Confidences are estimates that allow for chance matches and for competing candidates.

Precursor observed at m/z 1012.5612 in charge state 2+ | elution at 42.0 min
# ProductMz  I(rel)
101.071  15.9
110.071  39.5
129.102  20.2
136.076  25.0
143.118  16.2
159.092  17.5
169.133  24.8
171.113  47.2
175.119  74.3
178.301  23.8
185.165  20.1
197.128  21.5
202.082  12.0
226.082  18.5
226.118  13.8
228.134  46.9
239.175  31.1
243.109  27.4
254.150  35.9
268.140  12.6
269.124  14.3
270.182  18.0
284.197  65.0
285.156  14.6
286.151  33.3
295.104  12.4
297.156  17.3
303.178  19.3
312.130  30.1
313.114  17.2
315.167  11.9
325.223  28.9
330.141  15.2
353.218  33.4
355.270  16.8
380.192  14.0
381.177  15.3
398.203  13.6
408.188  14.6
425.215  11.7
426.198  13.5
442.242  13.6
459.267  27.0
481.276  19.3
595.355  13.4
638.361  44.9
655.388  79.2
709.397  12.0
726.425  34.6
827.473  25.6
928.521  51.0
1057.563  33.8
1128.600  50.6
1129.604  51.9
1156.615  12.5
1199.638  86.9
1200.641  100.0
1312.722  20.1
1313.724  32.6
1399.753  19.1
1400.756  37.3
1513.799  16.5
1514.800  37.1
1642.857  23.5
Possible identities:
1. IGLVQNSIAAETTAPVGVQR, very high
Mods: none
Chemical formula: C87H150N26O29
Monoisotopic mass: 2023.1062 Da
Error: +0.8 ppm
Share of listed intensity explained: 70%
Backbone bonds with an ion: 15 of 19
Fragment ions:
* 101.07 = immonium Q
* 143.12 = a2
* 169.13 = internal PV-CO
* 171.11 = b2
* 175.12 = y1
* 197.13 = internal PV
* 202.08 = internal NS
* 228.13 = internal VQ
* 243.11 = internal QN
* 254.15 = internal PVG
* 270.18 = internal GLV
* 284.20 = b3
* 285.16 = internal GVQ
* 286.15 = y2-NH3
* 297.16 = internal NSI-H2O
* 303.18 = y2
* 312.13 = internal QNS-H2O
* 315.17 = internal NSI
* 330.14 = internal QNS
* 353.22 = internal PVGV
* 442.24 = y4-NH3
* 459.27 = y4
* 481.28 = internal PVGVQ
* 638.36 = y6-NH3
* 655.39 = y6
* 709.40 = y7-NH3
* 726.43 = y7
* 827.47 = y8
* 928.52 = y9
* 1057.56 = y10
* 1128.60 = y11
* 1129.60 = y11 M+1
* 1199.64 = y12
* 1200.64 = y12 M+1
* 1312.72 = y13
* 1399.75 = y14
* 1513.80 = y15

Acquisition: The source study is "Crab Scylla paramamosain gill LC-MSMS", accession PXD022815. The analysed material came from Scylla paramamosain. Enzyme used for proteolysis: trypsin. Setup: Orbitrap Fusion Lumos, HCD.